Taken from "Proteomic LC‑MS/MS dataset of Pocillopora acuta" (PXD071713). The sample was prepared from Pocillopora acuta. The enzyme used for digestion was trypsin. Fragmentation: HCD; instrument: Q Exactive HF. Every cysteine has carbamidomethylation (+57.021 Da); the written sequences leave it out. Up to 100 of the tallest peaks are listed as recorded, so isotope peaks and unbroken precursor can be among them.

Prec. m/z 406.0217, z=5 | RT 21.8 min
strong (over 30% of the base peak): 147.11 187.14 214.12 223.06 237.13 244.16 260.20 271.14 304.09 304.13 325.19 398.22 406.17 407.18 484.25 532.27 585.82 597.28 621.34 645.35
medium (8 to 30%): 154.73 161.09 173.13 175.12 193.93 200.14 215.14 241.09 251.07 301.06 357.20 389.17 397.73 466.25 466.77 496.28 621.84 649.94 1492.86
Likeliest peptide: VNGVNISTATHHEAVHVLK - 0.99
Modified residues: none; Error: -1.7 ppm; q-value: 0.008; Precursor neutral mass: 2025.072 Da
Peak identities:
y1: 147.11
b2: 214.12
y2: 260.20
b3: 271.14
y9(3+): 357.20
b5-18: 466.25
y8(2+): 466.77
b5: 484.25
y10(2+): 585.82
y11(2+): 621.34
y11(2+) M+1: 621.84